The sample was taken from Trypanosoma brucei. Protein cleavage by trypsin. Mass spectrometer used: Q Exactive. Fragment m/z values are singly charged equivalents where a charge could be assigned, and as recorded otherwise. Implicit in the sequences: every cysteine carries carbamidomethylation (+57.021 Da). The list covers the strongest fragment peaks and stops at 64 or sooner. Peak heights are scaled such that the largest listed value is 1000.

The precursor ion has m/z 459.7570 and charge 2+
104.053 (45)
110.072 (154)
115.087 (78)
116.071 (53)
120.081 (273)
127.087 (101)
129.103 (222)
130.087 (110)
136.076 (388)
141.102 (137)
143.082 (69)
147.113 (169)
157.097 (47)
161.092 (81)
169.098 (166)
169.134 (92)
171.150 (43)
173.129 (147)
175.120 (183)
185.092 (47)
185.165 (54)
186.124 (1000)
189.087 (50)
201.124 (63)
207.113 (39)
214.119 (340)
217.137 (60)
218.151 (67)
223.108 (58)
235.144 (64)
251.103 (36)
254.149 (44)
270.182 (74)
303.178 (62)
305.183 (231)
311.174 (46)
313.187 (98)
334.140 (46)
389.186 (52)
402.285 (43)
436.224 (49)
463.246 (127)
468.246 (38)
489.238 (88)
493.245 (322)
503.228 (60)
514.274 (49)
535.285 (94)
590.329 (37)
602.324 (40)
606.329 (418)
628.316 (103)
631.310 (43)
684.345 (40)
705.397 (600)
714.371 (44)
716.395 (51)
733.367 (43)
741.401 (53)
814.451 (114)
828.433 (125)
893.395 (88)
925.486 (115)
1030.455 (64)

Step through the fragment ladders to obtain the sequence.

For the precursor at m/z 459.7570 in charge state 2+, the neutral mass is 917.499 Da.

For the y series, read from the C-terminus and start from water plus a proton (19.018):
y1 147.113: +128.095 = K
y2 218.151: +71.038 = A
y3 305.183: +87.032 = S
y4 436.224: +131.041 = M
y5 493.245: +57.021 = G
y6 606.329: +113.084 = L/I
y7 705.397: +99.068 = V
Last y ion to MH+: 213.11 = a gap (could be G + R, or N + V, in either order)

b ladder, read from the N-terminal end, beginning with a proton (1.007):
b2 214.119: +213.112 = a gap (could be G + R, or N + V, in either order)
b3 313.187: +99.068 = V

These singly charged ions give only part of the sequence: [213.112]VLGMSAK. Read L as L or I.

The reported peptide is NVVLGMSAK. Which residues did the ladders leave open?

The gap of 213.112 is NV, calculated 213.111.
Peptide mass: 917.500 Da (calculated).

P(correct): 99%
Fragment matches: 186.124 -> a2, 705.397 -> y7, 606.329 -> y6, 214.119 -> b2, 493.245 -> y5, 305.183 -> y3, 129.103 -> y1-H2O, 147.113 -> y1, 130.087 -> y1-NH3, 313.187 -> b3, 270.182 -> internal VLG, 218.151 -> y2, 201.124 -> y2-NH3, 389.186 -> internal LGMS, 436.224 -> y4, 104.053 -> M immonium, 684.345 -> b7-NH3